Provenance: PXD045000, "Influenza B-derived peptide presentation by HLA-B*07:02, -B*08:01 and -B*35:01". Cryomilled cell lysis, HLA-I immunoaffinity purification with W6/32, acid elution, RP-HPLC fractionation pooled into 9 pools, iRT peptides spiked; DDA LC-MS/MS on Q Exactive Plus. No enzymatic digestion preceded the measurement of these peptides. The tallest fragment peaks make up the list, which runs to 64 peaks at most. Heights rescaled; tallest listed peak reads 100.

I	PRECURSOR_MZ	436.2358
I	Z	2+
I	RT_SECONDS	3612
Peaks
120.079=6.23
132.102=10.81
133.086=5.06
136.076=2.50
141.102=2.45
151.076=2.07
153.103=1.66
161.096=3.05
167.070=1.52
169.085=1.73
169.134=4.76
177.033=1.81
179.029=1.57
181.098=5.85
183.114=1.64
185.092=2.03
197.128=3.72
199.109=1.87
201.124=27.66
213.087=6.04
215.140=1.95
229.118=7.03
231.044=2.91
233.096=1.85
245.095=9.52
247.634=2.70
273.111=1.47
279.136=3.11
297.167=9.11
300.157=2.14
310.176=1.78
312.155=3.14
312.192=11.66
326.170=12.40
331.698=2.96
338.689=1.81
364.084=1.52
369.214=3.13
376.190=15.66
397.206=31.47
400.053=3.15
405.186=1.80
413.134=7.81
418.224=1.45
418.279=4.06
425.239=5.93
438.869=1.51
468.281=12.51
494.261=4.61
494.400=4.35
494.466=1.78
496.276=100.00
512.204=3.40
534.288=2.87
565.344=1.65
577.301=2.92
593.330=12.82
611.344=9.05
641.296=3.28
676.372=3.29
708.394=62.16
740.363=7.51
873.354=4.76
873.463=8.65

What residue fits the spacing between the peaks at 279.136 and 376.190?
Between the peaks lies a gap of 97.054, matching proline (P), for which the residue mass is 97.053.

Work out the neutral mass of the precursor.
Neutral mass = 2 × (m/z − 1.00728) = 870.457 Da.

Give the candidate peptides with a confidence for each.
VPDLAPM[Oxidation]L 98%

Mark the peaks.
* 132.10 = y1
* 279.14 = y2
* 376.19 = y3
* 197.13 = b2
* 312.16 = b3
* 425.24 = b4
* 496.28 = b5
* 593.33 = b6
* 740.36 = b7
* 215.14 = y2-CH4SO
* 312.19 = y3-CH4SO
* 611.34 = y6-CH4SO
* 708.39 = y7-CH4SO
* 169.13 = a2
* 468.28 = a5
* 300.16 = int. DLA
* 326.17 = int. PDL
* 397.21 = int. PDLA
* 494.26 = int. PDLAP
* 641.30 = int. PDLAPM[Oxidation]

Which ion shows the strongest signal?
The peak at m/z 496.276 is b5: the first 5 residues (VPDLA), charge 1+.

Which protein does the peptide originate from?
CCR4-NOT transcription complex subunit 9 (CNOT9, Q92600), residues 49 to 56.

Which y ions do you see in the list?
y1, y2 and y3.